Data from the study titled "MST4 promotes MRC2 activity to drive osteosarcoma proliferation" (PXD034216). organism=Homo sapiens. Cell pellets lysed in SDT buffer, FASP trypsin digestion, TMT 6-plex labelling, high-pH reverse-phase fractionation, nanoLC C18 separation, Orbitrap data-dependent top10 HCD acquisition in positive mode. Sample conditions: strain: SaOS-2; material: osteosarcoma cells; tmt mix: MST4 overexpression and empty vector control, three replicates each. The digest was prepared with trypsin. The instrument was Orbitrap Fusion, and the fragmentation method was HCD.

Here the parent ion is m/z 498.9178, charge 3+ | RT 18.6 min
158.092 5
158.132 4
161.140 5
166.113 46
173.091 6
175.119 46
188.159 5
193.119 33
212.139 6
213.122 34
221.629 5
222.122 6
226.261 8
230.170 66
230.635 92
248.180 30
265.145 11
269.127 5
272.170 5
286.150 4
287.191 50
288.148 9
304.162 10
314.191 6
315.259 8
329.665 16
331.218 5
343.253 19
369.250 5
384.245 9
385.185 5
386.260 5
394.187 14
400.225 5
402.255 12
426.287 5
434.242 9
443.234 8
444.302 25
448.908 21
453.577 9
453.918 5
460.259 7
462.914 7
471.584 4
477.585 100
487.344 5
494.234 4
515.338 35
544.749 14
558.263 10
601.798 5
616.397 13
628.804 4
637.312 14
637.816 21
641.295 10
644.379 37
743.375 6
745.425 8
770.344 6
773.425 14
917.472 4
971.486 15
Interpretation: (tmt)-LTAEEM(ox)DERR, confident
Chemical formula: C57[13C]4H104N17[15N]O23S
Matched intensity: 57%
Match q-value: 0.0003
Order not shown by the fragments: none
Peaks accounted for:
- parent-64(3+), 477.585
- y3(2+), 230.635
- intact tag, 230.170
- y1, 175.119
- y2(2+), 166.113
- b4, 644.379
- b3, 515.338
- b2, 444.302
- b1, 343.253
- b7-64, 971.486
- b5, 773.425
- y4-17, 558.263
- y4(2+), 288.148
- a5, 745.425
- a1, 315.259
- y3-17, 443.234
- y3, 460.259
- y3-17(2+), 222.122
- y2-17, 314.191
- b2-18, 426.287
- y2, 331.218
- y1-17, 158.092
- a3, 487.344
- y3-18(2+), 221.629